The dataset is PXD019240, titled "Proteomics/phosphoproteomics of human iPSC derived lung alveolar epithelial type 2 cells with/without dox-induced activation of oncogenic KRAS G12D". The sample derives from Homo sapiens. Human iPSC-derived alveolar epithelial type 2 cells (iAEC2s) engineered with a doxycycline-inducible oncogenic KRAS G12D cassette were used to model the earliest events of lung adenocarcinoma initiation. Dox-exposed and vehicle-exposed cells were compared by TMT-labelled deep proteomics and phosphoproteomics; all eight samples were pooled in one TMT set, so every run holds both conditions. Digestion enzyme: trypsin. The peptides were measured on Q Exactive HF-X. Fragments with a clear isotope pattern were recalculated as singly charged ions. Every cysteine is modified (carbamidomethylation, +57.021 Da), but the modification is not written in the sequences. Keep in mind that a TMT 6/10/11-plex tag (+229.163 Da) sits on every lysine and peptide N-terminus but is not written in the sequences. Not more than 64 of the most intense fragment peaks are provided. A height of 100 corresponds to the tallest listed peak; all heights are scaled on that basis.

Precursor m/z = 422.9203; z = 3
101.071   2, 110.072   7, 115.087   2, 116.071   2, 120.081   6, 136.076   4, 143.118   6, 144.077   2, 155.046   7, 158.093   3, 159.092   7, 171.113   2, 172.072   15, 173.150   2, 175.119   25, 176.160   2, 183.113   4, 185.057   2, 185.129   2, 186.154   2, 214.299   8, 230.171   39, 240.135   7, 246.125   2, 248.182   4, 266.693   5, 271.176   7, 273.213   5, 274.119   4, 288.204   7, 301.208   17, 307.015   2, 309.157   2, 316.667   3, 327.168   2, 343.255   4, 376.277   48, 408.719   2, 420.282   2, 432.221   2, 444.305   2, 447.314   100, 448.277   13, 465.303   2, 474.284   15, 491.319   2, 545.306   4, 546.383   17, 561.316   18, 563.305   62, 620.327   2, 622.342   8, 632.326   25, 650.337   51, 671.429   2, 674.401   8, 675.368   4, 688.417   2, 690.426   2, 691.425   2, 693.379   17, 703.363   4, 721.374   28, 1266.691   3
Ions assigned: 376.277 y1 +K; 447.314 y2 +A; 546.383 y3 +V; 301.208 b1 +A; 448.277 b2 +F; 563.305 b3 +D; 650.337 b4 +S; 721.374 b5 +A; 632.326 b4-18; 703.363 b5-18; 273.213 a1; 420.282 a2; 622.342 a4; 693.379 a5; 143.118 internal-AV-28; 171.113 internal-AV; 120.081 imm. F; 230.171 whole tag
Ranking:
1. AFDSAVAK - 0.99
Formula: C52[13C]8H97N11[15N]2O16
Precursor mass error: +0.4 ppm
Bond coverage: 7 of 7
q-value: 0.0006
Source protein: MICOS complex subunit MIC60 (IMMT, Q16891)
Organism: Homo sapiens
Precursor neutral mass: 1265.739 Da